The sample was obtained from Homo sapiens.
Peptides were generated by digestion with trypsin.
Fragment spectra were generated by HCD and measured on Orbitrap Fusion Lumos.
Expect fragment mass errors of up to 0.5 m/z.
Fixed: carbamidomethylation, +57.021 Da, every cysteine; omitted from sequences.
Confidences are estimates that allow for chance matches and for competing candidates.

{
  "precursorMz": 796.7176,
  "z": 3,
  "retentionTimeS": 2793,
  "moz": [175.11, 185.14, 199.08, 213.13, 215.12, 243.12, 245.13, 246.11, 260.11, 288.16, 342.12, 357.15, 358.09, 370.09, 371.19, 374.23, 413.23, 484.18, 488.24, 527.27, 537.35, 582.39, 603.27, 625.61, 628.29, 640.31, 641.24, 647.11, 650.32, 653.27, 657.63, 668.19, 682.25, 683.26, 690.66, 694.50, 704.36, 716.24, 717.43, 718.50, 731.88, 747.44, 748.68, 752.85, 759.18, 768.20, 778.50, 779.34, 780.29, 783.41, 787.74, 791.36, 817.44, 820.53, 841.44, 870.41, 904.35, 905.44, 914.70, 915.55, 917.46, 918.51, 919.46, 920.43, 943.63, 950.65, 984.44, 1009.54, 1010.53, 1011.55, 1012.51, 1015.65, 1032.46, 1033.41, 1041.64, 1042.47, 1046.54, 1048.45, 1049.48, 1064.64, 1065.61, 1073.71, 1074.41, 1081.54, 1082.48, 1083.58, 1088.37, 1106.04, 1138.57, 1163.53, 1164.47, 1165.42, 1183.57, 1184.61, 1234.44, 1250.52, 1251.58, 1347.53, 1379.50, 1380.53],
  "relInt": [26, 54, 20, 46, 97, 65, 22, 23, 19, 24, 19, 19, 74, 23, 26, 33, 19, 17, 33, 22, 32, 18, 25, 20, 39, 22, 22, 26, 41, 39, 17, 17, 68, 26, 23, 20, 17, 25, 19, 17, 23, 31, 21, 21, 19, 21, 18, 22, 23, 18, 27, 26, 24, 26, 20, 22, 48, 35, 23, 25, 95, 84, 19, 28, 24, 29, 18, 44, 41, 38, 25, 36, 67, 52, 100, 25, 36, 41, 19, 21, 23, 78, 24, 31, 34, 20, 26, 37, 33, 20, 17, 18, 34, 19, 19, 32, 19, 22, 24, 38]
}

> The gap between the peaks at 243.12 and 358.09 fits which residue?
Here the gap is 114.97, a match for aspartate (D) with its residue mass of 115.03.

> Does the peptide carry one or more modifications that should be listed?
Yes. On the peptide: oxidation on M6 and oxidation on M7.

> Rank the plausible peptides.
IEDMAM(+15.99)M(+15.99)THLHEPAVLYNLK
Estimated confidence: good
Lower-ranked matches: IEDM(+15.99)AMM(+15.99)THLHEPAVLYNLK, speculative

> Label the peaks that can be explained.
a2 215.12
b2 243.12
y2 260.11
y3-NH3 357.15
b3 358.09
y3 374.23
y4 537.35
b10++ 603.27
y5 650.32
y13++ 768.20
y7 or b14++ 820.53
y14++ 841.44
y8 917.46
y16++ 950.65
y9 1046.54
y18++ 1073.71
y10 1183.57
y10 iso1 1184.61

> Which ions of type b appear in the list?
b2, b3 and b10.